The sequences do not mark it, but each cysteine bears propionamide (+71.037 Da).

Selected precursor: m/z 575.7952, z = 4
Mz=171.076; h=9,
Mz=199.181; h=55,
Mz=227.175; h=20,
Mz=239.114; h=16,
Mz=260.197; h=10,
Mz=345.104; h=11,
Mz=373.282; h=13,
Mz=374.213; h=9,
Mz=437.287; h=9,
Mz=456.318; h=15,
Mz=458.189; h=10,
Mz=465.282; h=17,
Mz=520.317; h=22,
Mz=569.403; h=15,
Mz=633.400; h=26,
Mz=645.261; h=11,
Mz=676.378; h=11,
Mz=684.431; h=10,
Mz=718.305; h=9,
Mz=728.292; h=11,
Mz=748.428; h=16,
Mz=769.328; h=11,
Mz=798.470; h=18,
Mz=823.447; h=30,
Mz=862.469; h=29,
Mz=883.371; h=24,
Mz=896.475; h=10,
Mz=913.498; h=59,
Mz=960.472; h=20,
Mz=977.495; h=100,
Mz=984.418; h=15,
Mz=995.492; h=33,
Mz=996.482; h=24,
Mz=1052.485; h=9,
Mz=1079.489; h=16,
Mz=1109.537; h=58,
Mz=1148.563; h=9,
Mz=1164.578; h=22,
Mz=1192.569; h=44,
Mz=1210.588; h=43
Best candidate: IITHPNFNGNTLDNDIM[Oxidation]LIK isolated at M+1
Confidence in the match: 0.90
Chemical formula: C101H163N27O32S
Theoretical neutral mass: 2298.1678 Da
Intensity explained: 65%
Neutral mass: 2299.152 Da (M+1 peak)
Order not fixed by the main ion series: T3-H4, P5-N6, N8-L12, I19-K20
Ions assigned: [(977.50, "y8"), (913.50, "y8-CH4SO"), (199.18, "a2"), (1192.57, "b11-NH3"), (823.45, "b7"), (862.47, "y7"), (633.40, "y5"), (520.32, "y4"), (227.18, "b2"), (960.47, "y8-NH3"), (798.47, "y7-CH4SO"), (465.28, "b4"), (748.43, "y6"), (239.11, "internal-TH"), (456.32, "y4-CH4SO"), (569.40, "y5-CH4SO"), (373.28, "y3"), (345.10, "internal-DND"), (676.38, "b6"), (260.20, "y2"), (684.43, "y6-CH4SO"), (458.19, "internal-LDND"), (374.21, "internal-IM[Oxidation]L"), (437.29, "a4")]

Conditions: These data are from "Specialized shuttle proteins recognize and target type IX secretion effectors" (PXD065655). organism=Flavobacterium johnsoniae. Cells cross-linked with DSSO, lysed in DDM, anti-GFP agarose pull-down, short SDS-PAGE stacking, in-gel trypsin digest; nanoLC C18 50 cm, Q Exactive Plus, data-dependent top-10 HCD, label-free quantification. The digesting enzyme was trypsin. Spectra were acquired on Q Exactive Plus. Charge deconvolution was applied to those fragments whose charge was readable.